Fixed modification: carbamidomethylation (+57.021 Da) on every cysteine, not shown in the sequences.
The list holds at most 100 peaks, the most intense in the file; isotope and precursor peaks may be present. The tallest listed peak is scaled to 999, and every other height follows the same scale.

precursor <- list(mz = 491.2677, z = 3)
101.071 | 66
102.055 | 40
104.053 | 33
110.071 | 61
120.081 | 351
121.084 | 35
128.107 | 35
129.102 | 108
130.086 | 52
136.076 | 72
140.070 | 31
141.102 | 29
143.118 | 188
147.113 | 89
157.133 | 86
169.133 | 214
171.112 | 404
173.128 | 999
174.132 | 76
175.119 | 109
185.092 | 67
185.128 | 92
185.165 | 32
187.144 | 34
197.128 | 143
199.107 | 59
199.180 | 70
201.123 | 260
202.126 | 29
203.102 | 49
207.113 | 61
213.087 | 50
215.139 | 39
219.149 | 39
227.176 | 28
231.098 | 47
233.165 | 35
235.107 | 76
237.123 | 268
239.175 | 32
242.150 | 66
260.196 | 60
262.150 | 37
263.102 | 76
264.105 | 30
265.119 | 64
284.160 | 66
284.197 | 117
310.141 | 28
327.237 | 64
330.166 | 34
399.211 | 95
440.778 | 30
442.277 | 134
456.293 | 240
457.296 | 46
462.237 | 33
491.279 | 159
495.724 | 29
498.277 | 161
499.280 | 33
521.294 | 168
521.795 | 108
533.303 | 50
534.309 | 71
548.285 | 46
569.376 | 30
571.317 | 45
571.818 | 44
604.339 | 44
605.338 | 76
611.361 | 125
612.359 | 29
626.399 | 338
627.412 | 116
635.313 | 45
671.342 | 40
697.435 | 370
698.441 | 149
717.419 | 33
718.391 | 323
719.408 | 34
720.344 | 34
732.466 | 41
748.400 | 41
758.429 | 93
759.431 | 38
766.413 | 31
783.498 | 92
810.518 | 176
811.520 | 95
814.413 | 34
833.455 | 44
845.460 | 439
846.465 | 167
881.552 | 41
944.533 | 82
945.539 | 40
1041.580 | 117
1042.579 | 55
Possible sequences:
* SIETPVSFIVHSR - 99%
Modified residues: none; Bonds covered: 11 of 12; Neutral mass: 1470.781 Da; Order not fixed by the main ion series: S1-I2
Explained peaks: 173.128 = a2, 845.460 = y7, 120.081 = immonium F, 201.123 = b2, 521.294 = y9(2+), 846.465 = y7 13C, 498.277 = y4, 611.361 = y5, 1041.580 = y9, 175.119 = y1, 521.795 = y9(2+) 13C, 399.211 = y3, 758.429 = y6, 944.533 = y8, 174.132 = a2 13C, 284.160 = int. PVS, 110.071 = immonium H, 1042.579 = y9 13C, 945.539 = y8 13C, 102.055 = immonium E, 759.431 = y6 13C, 262.150 = y2, 121.084 = immonium F 13C, 330.166 = b3, 499.280 = y4 13C, 202.126 = b2 13C, 612.359 = y5 13C
Further peaks fit a co-eluting peptide: VALAGLPIAR/2 at m/z 490.82, with 171.112 = b2, 284.197 = b3, 456.293 = y4, 569.376 = y5, 626.399 = y6, 697.435 = y7, 810.518 = y8, 881.552 = y9

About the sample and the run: Proteolytic enzyme: trypsin. MS instrument: Orbitrap Exploris 480 | fragmentation: HCD.